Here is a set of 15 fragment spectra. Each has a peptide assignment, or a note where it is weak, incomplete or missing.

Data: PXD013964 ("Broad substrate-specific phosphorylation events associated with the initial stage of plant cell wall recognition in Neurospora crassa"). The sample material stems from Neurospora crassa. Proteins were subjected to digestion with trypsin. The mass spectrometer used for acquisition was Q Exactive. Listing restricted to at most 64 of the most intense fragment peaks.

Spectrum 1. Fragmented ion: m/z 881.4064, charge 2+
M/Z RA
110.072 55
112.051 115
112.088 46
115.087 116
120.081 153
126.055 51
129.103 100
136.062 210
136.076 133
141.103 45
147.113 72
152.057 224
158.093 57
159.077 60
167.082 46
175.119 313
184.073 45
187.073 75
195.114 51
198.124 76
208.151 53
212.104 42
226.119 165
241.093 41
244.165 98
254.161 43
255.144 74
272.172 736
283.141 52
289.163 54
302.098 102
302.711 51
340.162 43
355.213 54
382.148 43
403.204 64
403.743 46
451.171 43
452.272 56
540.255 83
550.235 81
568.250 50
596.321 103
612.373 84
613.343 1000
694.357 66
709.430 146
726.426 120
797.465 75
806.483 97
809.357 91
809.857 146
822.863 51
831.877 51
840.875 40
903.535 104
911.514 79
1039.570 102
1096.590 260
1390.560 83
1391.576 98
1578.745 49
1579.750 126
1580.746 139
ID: GGGGGGGS(+79.97)VGGANALPLNNR (0.90)
Mass error: +1.5 ppm; Organism: Neurospora crassa
Fragment matches:
m/z 613.343: y5
m/z 175.119: y1
m/z 1096.590: y11
m/z 726.426: y6
m/z 596.321: y5-NH3
m/z 1039.570: y10
m/z 911.514: y8
m/z 797.465: y7
m/z 403.204: y3
m/z 158.093: y1-NH3
m/z 289.163: y2
m/z 568.250: b9-H3PO4
m/z 112.088: immonium R-NH3
m/z 382.148: b7-H2O

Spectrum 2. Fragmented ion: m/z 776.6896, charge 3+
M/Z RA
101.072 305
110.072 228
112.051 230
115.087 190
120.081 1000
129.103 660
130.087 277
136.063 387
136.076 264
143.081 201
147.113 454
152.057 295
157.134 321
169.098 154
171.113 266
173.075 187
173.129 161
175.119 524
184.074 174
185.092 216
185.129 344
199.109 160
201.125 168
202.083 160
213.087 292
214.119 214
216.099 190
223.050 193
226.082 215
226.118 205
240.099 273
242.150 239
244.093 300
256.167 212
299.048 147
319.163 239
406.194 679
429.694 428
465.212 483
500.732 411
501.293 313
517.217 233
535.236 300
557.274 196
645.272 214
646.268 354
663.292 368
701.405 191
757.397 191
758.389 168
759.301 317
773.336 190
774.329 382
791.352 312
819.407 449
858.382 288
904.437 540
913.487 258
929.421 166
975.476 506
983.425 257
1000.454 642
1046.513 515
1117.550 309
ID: S(+79.97)MTNTGANVAALAAALQQESGDK (0.65); SMTNT(+79.97)GANVAALAAALQQESGDK (0.15); SMT(+79.97)NTGANVAALAAALQQESGDK (0.15)
Organism: Neurospora crassa
Fragment matches, assuming the first:
m/z 406.194: y4
m/z 129.103: y1-H2O
m/z 1000.454: b11-H3PO4
m/z 904.437: y8
m/z 1046.513: y10
m/z 975.476: y9
m/z 147.113: y1
m/z 774.329: y7-NH3
m/z 663.292: y6
m/z 646.268: y6-NH3
m/z 791.352: y7
m/z 1117.550: y11
m/z 101.072: immonium Q
m/z 535.236: y5
m/z 858.382: b9-H3PO4
m/z 130.087: y1-NH3
m/z 242.150: internal VAA
m/z 319.163: y3
m/z 645.272: b7-H3PO4
m/z 214.119: internal AAA
m/z 256.167: internal AAL
m/z 773.336: y7-H2O
m/z 929.421: b10-H3PO4
m/z 299.048: b2

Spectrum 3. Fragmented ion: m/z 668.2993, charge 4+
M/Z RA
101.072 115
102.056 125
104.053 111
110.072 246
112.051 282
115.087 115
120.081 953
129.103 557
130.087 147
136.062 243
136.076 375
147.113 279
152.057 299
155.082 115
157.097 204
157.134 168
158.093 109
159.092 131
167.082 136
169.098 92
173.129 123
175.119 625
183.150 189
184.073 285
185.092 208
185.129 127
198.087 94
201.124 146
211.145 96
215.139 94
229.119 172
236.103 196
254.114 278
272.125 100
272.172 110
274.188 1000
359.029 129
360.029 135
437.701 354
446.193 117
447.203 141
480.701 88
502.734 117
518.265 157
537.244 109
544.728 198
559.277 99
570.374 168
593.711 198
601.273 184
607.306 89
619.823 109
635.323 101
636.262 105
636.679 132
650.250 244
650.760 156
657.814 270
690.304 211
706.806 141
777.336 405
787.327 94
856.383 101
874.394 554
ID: AGS(+79.97)PGSHSSSHNLLPSSLPSGDEDVR (0.50); AGSPGSHS(+79.97)SSHNLLPSSLPSGDEDVR (0.10); AGSPGS(+79.97)HSSSHNLLPSSLPSGDEDVR (0.10); AGSPGSHSS(+79.97)SHNLLPSSLPSGDEDVR (0.10)
Fragment matches, assuming the first:
m/z 274.188: y2
m/z 175.119: y1
m/z 874.394: y8
m/z 777.336: y7
m/z 437.701: y8++
m/z 254.114: internal PSS-H2O
m/z 657.814: b14-H3PO4++
m/z 110.072: immonium H
m/z 650.250: b13++
m/z 690.304: y6
m/z 544.728: b12-H3PO4++
m/z 593.711: b12++
m/z 601.273: b13-H3PO4++
m/z 518.265: y4
m/z 706.806: b14++
m/z 102.056: immonium E
m/z 101.072: a2
m/z 158.093: y1-NH3
m/z 856.383: y8-H2O
m/z 272.125: internal PSS
m/z 198.087: b3-H3PO4

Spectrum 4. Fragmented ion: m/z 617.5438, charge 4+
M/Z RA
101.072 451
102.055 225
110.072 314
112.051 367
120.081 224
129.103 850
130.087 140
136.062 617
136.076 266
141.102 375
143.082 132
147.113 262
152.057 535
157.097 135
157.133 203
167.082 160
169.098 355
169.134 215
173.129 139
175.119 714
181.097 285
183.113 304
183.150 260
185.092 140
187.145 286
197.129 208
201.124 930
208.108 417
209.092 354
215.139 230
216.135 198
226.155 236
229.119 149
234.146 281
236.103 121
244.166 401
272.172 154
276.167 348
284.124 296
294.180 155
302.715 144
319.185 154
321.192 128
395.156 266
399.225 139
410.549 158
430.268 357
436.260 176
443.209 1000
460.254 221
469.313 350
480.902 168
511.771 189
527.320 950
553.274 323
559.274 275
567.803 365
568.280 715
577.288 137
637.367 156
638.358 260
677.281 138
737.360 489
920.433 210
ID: EVPADYKPPTAVS(+79.97)S(+79.97)PIQPPVSK (0.30); EVPADYKPPT(+79.97)AVSS(+79.97)PIQPPVSK (0.10); EVPADYKPPT(+79.97)AVS(+79.97)SPIQPPVSK (0.10)
Fragment matches, assuming the first:
m/z 527.320: y5
m/z 201.124: a2
m/z 129.103: y1-H2O
m/z 101.072: immonium Q
m/z 430.268: y4
m/z 284.124: internal PAD
m/z 234.146: y2
m/z 136.076: immonium Y
m/z 147.113: y1
m/z 638.358: y6-NH3
m/z 102.055: a1
m/z 216.135: y2-H2O
m/z 436.260: internal PIQP
m/z 637.367: y6-H2O
m/z 294.180: internal PPV
m/z 319.185: y6-H2O++
m/z 229.119: b2
m/z 130.087: y1-NH3

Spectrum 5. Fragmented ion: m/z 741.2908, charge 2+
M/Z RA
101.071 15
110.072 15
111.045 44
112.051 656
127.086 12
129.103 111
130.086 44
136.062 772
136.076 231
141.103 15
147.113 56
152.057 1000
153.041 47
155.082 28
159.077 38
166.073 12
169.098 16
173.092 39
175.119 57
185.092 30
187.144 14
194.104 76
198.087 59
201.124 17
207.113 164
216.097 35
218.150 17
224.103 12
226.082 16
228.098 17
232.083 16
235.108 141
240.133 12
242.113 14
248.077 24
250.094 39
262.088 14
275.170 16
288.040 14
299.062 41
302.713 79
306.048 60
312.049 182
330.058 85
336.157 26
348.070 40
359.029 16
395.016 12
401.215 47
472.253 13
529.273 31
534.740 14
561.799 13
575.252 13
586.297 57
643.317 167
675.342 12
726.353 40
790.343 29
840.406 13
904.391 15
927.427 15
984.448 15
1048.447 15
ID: YATGSNM(+15.99)GGGAGS(+79.97)GAK (0.99)
Mass error: +1.1 ppm; Organism: Neurospora crassa
Fragment matches:
m/z 136.076: immonium Y
m/z 643.317: y9-H3PO4
m/z 207.113: a2
m/z 235.108: b2
m/z 129.103: y1-H2O
m/z 586.297: y8-H3PO4
m/z 147.113: y1
m/z 401.215: y5-H3PO4
m/z 130.086: y1-NH3
m/z 529.273: y7-H3PO4
m/z 336.157: b3
m/z 218.150: y2
m/z 201.124: y2-NH3
m/z 275.170: y3
m/z 1048.447: y13-H3PO4
m/z 904.391: y11-H3PO4
m/z 262.088: internal M(+15.99)GG
m/z 575.252: y14-H3PO4++
m/z 472.253: y6-H3PO4

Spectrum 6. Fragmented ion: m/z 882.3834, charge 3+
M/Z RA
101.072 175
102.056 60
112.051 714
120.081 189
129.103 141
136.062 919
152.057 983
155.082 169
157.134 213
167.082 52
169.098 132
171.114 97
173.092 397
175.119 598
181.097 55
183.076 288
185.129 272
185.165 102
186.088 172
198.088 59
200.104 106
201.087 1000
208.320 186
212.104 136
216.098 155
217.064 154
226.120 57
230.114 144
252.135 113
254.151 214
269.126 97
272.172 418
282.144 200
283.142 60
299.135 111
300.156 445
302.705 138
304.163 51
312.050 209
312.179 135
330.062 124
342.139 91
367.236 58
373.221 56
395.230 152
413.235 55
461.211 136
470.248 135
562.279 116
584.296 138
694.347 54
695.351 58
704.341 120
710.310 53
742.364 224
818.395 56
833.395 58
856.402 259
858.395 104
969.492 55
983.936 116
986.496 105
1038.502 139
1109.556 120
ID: EAVLANTQAGSS(+79.97)QTAS(+79.97)LNGTNGTHR (0.30); EAVLANTQAGSSQT(+79.97)AS(+79.97)LNGTNGTHR (0.20); EAVLANTQAGS(+79.97)SQTAS(+79.97)LNGTNGTHR (0.20); EAVLANT(+79.97)QAGSSQTAS(+79.97)LNGTNGTHR (0.20)
Organism: Neurospora crassa
Fragment matches, assuming the first:
m/z 201.087: b2
m/z 175.119: y1
m/z 300.156: b3
m/z 173.092: a2
m/z 183.076: b2-H2O
m/z 856.402: y8
m/z 742.364: y7
m/z 282.144: b3-H2O
m/z 101.072: immonium Q
m/z 216.098: internal AGS
m/z 395.230: b4-H2O
m/z 1038.502: y10-H3PO4
m/z 584.296: y5
m/z 312.179: y2
m/z 470.248: y4
m/z 1109.556: y11-H3PO4
m/z 102.056: a1
m/z 198.088: internal AGS-H2O
m/z 969.492: y9
m/z 413.235: b4
m/z 710.310: y13-NH3++

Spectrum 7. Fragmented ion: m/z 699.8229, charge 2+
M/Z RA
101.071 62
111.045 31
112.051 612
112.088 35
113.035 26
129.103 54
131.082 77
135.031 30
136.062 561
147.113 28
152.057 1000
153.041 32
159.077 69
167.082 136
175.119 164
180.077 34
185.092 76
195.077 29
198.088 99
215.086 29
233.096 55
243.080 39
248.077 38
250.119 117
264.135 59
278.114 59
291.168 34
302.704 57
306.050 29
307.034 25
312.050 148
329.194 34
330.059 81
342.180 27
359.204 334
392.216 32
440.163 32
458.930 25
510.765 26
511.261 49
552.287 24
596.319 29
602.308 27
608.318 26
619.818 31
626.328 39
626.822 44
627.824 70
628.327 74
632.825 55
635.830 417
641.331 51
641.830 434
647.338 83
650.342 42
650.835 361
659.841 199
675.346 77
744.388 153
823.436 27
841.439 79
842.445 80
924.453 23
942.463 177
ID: SASTTARPST(+79.97)PSR (0.65); SASTTARPS(+79.97)TPSR (0.25)
Organism: Neurospora crassa
Fragment matches, assuming the first:
m/z 650.835: parent-H3PO4++
m/z 359.204: y3
m/z 942.463: b10-H3PO4
m/z 175.119: y1
m/z 675.346: b7
m/z 131.082: a2
m/z 159.077: b2
m/z 626.328: y6-H3PO4
m/z 112.088: immonium R-NH3
m/z 342.180: y3-NH3

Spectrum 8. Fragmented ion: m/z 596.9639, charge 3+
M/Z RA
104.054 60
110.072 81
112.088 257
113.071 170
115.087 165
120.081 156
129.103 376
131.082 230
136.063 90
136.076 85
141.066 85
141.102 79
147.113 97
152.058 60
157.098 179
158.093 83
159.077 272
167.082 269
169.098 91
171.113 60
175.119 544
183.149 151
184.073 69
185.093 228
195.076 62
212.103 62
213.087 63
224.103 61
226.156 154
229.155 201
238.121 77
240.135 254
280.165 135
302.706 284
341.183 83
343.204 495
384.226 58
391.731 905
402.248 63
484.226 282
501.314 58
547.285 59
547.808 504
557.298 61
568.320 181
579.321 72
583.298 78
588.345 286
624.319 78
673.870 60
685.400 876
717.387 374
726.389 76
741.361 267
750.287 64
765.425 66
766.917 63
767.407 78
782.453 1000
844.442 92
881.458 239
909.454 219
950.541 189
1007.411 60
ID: GTVSGRNS(+79.97)PAPPSVLNR (0.98)
Mass error: +1.1 ppm; Organism: Neurospora crassa
Fragment matches:
m/z 782.453: y7
m/z 391.731: y7++
m/z 685.400: y6
m/z 175.119: y1
m/z 343.204: y6++
m/z 717.387: y14-H3PO4++
m/z 588.345: y5
m/z 159.077: b2
m/z 167.082: internal PS-H2O
m/z 741.361: b8-H3PO4
m/z 112.088: immonium R-NH3
m/z 240.135: b3-H2O
m/z 131.082: a2
m/z 185.093: internal PS
m/z 909.454: b10-H3PO4
m/z 950.541: y9
m/z 157.098: internal PS-CO
m/z 169.098: internal PA
m/z 141.066: b2-H2O
m/z 158.093: y1-NH3
m/z 141.102: internal PA-CO
m/z 765.425: y7-NH3
m/z 402.248: y3
m/z 766.917: y15-H3PO4++
m/z 673.870: y13-H3PO4++
m/z 501.314: y4

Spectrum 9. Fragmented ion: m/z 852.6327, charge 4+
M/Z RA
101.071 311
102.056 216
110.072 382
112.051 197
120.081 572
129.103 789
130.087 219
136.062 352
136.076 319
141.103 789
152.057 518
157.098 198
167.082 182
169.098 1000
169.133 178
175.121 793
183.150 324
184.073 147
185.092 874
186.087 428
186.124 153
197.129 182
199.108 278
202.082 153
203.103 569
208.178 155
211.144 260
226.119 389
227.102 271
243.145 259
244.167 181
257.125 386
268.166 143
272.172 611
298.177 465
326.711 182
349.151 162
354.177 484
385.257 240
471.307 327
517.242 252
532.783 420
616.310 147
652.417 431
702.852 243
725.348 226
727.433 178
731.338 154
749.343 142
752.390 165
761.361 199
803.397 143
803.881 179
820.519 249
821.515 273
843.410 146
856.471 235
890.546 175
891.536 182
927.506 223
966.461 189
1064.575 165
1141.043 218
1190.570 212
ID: TTIPAGQYVDAES(+79.97)QHQVGS(+79.97)VDHAEQQPAKR (0.55); TTIPAGQY(+79.97)VDAESQHQVGS(+79.97)VDHAEQQPAKR (0.20); TT(+79.97)IPAGQYVDAESQHQVGS(+79.97)VDHAEQQPAKR (0.05)
Organism: Neurospora crassa
Fragment matches, assuming the first:
m/z 185.092: b2-H2O
m/z 175.121: y1
m/z 203.103: b2
m/z 354.177: internal QQP
m/z 298.177: b3-H2O
m/z 532.783: y9++
m/z 226.119: internal PAG
m/z 257.125: internal AGQ
m/z 110.072: immonium H
m/z 471.307: y4
m/z 136.076: immonium Y
m/z 101.071: immonium Q
m/z 243.145: y6+++
m/z 517.242: internal PAGQY
m/z 702.852: y13-H3PO4++
m/z 856.471: y7
m/z 927.506: y8
m/z 102.056: immonium E
m/z 727.433: y6
m/z 1064.575: y9
m/z 752.390: y14-H3PO4++
m/z 349.151: internal GQY
m/z 616.310: internal PAGQYV

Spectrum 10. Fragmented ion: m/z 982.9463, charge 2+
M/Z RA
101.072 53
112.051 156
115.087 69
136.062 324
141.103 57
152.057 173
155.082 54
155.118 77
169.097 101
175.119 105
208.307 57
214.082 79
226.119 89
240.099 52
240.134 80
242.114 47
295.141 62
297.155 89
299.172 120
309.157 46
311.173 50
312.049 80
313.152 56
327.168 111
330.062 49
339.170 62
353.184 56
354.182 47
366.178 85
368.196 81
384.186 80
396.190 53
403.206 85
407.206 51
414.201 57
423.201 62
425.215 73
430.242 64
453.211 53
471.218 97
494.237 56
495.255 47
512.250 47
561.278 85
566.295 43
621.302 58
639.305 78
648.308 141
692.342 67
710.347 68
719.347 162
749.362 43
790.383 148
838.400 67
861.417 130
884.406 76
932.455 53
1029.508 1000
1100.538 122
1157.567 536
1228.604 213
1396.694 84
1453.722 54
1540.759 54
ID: SGS(+79.97)ISGPAAGAPAAAASSAGGGGR (0.50); S(+79.97)GSISGPAAGAPAAAASSAGGGGR (0.40); SGSIS(+79.97)GPAAGAPAAAASSAGGGGR (0.10)
Organism: Neurospora crassa
Fragment matches, assuming the first:
m/z 1029.508: y13
m/z 1157.567: y15
m/z 1228.604: y16
m/z 719.347: y9
m/z 790.383: y10
m/z 648.308: y8
m/z 861.417: y11
m/z 1100.538: y14
m/z 327.168: b4-H3PO4
m/z 175.119: y1
m/z 169.097: internal PA
m/z 471.218: b6-H3PO4
m/z 297.155: internal GPAA
m/z 226.119: internal GPA
m/z 561.278: y7
m/z 403.206: y5
m/z 1396.694: y18
m/z 368.196: internal PAAGA
m/z 240.134: internal PAA
m/z 214.082: b3-H3PO4
m/z 639.305: b8-H3PO4
m/z 710.347: b9-H3PO4
m/z 838.400: b11-H3PO4
m/z 141.103: internal PA-CO
m/z 414.201: b5-H3PO4
m/z 313.152: internal SGPA
m/z 155.082: internal GP
m/z 1453.722: y19
m/z 1540.759: y20
m/z 932.455: y12
m/z 311.173: internal APAA
m/z 242.114: internal SGP

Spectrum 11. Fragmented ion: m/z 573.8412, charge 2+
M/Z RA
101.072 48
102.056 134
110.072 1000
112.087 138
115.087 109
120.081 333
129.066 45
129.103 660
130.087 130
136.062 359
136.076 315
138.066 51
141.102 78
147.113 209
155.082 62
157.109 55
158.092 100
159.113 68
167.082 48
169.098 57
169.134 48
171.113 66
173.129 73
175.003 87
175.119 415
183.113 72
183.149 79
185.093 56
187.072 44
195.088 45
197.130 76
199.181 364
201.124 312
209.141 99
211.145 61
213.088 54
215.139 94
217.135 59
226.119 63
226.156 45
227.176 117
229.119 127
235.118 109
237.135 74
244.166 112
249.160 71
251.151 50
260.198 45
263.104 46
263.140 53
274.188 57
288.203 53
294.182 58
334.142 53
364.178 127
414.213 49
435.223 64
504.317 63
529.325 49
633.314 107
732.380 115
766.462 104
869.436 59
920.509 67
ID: IIVEVFDALK (0.65); LLDTSLPLFK (0.10)
Fragment matches, assuming the first:
m/z 129.103: y1-H2O
m/z 199.181: a2
m/z 120.081: immonium F
m/z 147.113: y1
m/z 102.056: immonium E
m/z 130.087: y1-NH3
m/z 227.176: b2
m/z 920.509: y8
m/z 260.198: y2

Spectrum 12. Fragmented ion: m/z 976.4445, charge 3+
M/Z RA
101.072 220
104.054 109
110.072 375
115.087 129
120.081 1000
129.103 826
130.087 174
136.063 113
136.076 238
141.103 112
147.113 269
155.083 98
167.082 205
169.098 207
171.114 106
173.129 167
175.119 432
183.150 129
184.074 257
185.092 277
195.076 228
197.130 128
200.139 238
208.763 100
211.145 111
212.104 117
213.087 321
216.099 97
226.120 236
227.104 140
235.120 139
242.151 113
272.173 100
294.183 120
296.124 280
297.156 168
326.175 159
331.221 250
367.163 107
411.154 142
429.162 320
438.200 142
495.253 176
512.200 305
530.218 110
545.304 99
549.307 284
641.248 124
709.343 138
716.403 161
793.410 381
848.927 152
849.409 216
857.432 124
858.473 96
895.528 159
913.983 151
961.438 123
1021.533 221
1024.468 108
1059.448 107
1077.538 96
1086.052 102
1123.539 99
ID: (+42.01)-S(+79.97)TTDTEESQLQPAQLLVDAMSNDRR (0.50); (+42.01)-STT(+79.97)DTEESQLQPAQLLVDAMSNDRR (0.15); (+42.01)-ST(+79.97)TDTEESQLQPAQLLVDAMSNDRR (0.15); (+42.01)-STTDT(+79.97)EESQLQPAQLLVDAMSNDRR (0.10)
Organism: Neurospora crassa
Fragment matches, assuming the first:
m/z 175.119: y1
m/z 793.410: y14++
m/z 213.087: b2-H3PO4
m/z 429.162: b4-H3PO4
m/z 331.221: y2
m/z 1021.533: y18++
m/z 101.072: immonium Q
m/z 849.409: y7
m/z 297.156: internal QPA
m/z 848.927: y15-NH3++
m/z 913.983: y16++
m/z 857.432: y15++
m/z 530.218: b5-H3PO4
m/z 104.054: immonium M
m/z 1086.052: y19++
m/z 1077.538: y19-NH3++

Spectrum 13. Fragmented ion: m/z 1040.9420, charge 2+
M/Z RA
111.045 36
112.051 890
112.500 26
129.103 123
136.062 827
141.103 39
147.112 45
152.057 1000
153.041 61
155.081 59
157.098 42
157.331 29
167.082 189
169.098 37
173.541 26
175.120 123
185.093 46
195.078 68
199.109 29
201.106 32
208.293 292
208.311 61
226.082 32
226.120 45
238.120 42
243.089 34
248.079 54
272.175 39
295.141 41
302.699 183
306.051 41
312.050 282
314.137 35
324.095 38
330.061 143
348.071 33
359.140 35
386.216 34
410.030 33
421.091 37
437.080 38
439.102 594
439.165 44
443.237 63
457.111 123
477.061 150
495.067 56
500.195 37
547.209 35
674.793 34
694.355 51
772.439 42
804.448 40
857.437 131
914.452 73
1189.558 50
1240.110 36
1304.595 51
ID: AS(+79.97)PGPSEADSSTGPGPYGPNR (0.60); ASPGPS(+79.97)EADSSTGPGPYGPNR (0.30)
Organism: Neurospora crassa
Fragment matches, assuming the first:
m/z 857.437: y8
m/z 175.120: y1
m/z 914.452: y9
m/z 443.237: y4
m/z 1304.595: y13
m/z 1189.558: y12
m/z 238.120: b3-H3PO4
m/z 295.141: b4-H3PO4
m/z 386.216: y3

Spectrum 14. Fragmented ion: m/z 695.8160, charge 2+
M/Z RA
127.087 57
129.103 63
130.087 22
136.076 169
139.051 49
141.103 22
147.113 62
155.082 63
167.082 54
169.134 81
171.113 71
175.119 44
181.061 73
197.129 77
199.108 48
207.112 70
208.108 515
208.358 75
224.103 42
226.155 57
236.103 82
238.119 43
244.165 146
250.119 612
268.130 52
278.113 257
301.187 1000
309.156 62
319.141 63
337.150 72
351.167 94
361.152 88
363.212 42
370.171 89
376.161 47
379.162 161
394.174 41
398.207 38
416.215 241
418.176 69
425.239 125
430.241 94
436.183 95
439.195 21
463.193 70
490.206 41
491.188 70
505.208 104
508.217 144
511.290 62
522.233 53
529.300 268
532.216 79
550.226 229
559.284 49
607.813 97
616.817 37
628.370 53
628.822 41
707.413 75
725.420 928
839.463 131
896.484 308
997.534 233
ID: (+42.01)-SS(+79.97)PTGNPVLDGPK (0.90); (+42.01)-S(+79.97)SPTGNPVLDGPK (0.10)
Mass error: -0.2 ppm; Organism: Neurospora crassa
Fragment matches, assuming the first:
m/z 301.187: y3
m/z 725.420: y7
m/z 896.484: y9
m/z 529.300: y5
m/z 416.215: y4
m/z 997.534: y10
m/z 244.165: y2
m/z 839.463: y8
m/z 425.239: internal PVLD
m/z 370.171: internal PTGN
m/z 169.134: internal PV-CO
m/z 197.129: internal PV
m/z 707.413: y7-H2O
m/z 171.113: internal PT-CO
m/z 155.082: internal GP
m/z 129.103: y1-H2O
m/z 147.113: y1
m/z 511.290: y5-H2O
m/z 226.155: y2-H2O
m/z 127.087: internal GP-CO
m/z 628.370: y6
m/z 199.108: internal PT
m/z 363.212: y7++
m/z 398.207: y4-H2O
m/z 130.087: y1-NH3

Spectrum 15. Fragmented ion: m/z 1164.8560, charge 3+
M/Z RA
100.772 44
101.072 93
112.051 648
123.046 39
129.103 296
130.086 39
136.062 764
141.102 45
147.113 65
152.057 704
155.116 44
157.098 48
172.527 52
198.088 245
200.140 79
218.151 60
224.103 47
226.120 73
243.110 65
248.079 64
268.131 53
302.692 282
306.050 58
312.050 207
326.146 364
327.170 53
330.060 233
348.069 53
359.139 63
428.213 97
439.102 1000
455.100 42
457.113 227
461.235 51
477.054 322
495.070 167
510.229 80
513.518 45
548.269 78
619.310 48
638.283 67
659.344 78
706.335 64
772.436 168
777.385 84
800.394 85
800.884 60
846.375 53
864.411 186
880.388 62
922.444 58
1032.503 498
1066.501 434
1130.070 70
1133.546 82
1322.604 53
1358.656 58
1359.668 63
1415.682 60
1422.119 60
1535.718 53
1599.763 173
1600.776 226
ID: GANT(+79.97)PSQNGAAADSASVAKDPSGPQTPASASASNEAK (0.60); GANTPSQNGAAADS(+79.97)ASVAKDPSGPQTPASASASNEAK (0.15); GANTPSQNGAAADSAS(+79.97)VAKDPSGPQTPASASASNEAK (0.15); GANTPS(+79.97)QNGAAADSASVAKDPSGPQTPASASASNEAK (0.10)
Organism: Neurospora crassa
Fragment matches, assuming the first:
m/z 1032.503: y11
m/z 326.146: b4-H3PO4
m/z 129.103: y1-H2O
m/z 1600.776: y17 isotope
m/z 864.411: y9
m/z 1599.763: y17
m/z 428.213: internal KDPS
m/z 101.072: a2
m/z 800.394: y17++
m/z 777.385: y8
m/z 1133.546: y12
m/z 510.229: b6-H3PO4
m/z 200.140: y2-H2O
m/z 548.269: y5
m/z 638.283: b7-H3PO4
m/z 243.110: b3
m/z 147.113: y1
m/z 706.335: y7
m/z 1359.668: y14 isotope
m/z 880.388: b10-H3PO4
m/z 218.151: y2
m/z 1415.682: y15
m/z 1358.656: y14
m/z 327.170: internal PQT
m/z 461.235: y4
m/z 619.310: y6
m/z 130.086: y1-NH3